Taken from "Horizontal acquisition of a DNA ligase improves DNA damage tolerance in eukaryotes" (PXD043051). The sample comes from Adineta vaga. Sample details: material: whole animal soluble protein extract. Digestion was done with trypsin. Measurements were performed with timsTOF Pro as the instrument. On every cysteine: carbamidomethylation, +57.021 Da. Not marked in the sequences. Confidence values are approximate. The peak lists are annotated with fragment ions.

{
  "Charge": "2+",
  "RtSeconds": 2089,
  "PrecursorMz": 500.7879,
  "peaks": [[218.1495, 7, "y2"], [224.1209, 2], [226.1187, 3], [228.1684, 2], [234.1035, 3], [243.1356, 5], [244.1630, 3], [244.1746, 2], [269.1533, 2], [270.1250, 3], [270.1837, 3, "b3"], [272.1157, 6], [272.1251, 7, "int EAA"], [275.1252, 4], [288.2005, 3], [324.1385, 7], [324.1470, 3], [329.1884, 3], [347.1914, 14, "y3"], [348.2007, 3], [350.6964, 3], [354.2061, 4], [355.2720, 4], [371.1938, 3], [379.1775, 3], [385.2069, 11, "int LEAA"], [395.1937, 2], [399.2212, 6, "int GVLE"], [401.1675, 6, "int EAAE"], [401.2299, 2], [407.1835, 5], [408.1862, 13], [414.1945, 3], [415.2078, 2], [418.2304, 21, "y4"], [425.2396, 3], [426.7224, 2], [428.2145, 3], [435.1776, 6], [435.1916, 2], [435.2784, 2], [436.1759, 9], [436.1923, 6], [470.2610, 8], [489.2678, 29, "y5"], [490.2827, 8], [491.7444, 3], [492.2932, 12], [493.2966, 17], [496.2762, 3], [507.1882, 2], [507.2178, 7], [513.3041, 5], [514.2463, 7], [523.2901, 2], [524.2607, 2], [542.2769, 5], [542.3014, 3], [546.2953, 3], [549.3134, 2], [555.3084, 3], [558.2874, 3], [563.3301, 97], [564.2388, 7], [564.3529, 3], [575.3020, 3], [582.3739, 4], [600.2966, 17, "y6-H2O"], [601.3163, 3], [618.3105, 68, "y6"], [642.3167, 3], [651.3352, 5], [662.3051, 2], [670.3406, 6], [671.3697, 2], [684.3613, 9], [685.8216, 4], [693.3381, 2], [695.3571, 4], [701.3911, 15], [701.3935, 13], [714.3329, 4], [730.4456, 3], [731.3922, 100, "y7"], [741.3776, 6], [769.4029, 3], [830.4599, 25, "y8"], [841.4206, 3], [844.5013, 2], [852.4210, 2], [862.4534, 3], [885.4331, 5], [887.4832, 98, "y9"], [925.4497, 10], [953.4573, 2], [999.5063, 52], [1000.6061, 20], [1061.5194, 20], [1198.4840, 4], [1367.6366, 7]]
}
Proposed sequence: IGVLEAAEAK
How sure: 0.99
Precursor error: +1.2 ppm
Bond coverage: 8 of 9
Measured neutral mass: 999.561 Da
Order not shown by the fragments: A9-K10